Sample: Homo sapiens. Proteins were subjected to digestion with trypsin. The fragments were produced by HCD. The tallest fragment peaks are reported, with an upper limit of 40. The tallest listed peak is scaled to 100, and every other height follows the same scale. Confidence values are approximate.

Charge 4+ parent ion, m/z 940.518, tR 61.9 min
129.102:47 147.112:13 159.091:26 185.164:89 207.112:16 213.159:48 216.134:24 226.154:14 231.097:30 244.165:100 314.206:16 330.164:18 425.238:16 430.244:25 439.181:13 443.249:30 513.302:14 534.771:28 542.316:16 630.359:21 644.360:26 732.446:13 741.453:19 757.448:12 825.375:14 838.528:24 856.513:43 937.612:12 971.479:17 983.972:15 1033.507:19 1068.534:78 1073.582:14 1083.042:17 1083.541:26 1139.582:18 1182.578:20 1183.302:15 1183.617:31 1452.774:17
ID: VITEVSKVPSLSKLLVVWNNQNKNPPEDSLWPK (prob. 99%)
Intensity explained: 85%
Protein: Exostosin-2 (EXT2, Q93063)
Position in protein: 472-504
Taxon: Homo sapiens
Order not shown by the fragments: V1-I2, S6-K7, P9-L14, W18-K23, P26-D28, S29-L30
Fragment ions: 129.10 (y1-H2O+), 147.11 (y1+), 159.09 (imm(W)), 185.16 (a2+), 207.11 (y3-NH3++), 213.16 (b2+), 216.13 (internal SK), 226.15 (y2-H2O+), 231.10 (internal TE), 244.17 (y2+), 314.21 (b3+), 330.16 (internal TEV), 425.24 (b4-H2O+), 430.24 (y3+), 439.18 (internal PPED), 443.25 (b4+), 513.30 (internal PSLSK), 534.77 (y9++), 542.32 (b5+), 630.36 (y5+), 732.45 (b14-H2O++), 741.45 (b14++), 757.45 (b7+), 856.51 (b8+), 971.48 (y8+), 983.97 (y16++), 1033.51 (y17++), 1068.53 (y9+), 1083.04 (y18++), 1083.54 (y18++ 13C), 1139.58 (y19++), 1182.58 (y10+)